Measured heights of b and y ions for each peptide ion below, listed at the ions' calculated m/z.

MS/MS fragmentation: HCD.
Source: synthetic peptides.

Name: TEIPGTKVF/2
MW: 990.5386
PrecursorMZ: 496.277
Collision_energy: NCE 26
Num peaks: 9
166.086 3 y1
231.098 87 b2
324.689 14 y6^2
344.182 18 b3
381.231 10 y7^2
551.319 3 y5
648.372 100 y6
761.456 13 y7
826.467 2 b8

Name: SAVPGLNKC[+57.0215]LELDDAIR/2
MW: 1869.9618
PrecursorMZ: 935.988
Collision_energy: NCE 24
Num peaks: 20
159.076 2 b2
175.119 2 y1
258.145 3 b3
359.240 5 y3
474.267 5 y4
525.303 2 b6
702.378 2 y6
807.419 100 y14^2
831.421 2 y7
856.954 8 y15^2
927.472 23 b9
944.505 2 y8
1104.535 4 y9
1169.598 1 b11
1232.630 2 y10
1346.673 4 y11
1397.709 2 b13
1512.736 2 b14
1516.779 1 y13
1613.832 7 y14

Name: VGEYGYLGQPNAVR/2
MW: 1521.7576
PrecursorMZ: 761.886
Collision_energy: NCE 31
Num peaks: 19
157.097 13 b2
175.119 8 y1
274.187 4 y2
286.140 25 b3
345.224 3 y3
449.203 3 b4
459.267 2 y4
506.225 5 b5
556.320 60 y5
669.288 5 b6
684.379 12 y6
741.400 100 y7
782.372 2 b7
854.484 69 y8
967.452 2 b9
1017.548 27 y9
1074.569 57 y10
1237.632 18 y11
1423.696 2 y13

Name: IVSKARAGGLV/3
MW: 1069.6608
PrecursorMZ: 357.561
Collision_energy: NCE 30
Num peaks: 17
118.086 100 y1
213.160 42 b2
231.170 3 y2
300.192 4 b3
328.216 2 b6^2
386.245 4 y8^2
392.245 2 b8^2
420.756 32 b9^2
429.761 12 y9^2
477.298 8 b10^2
479.296 5 y10^2
499.324 3 b5
572.352 2 y6
643.389 14 y7
771.484 4 y8
840.505 55 b9
858.516 4 y9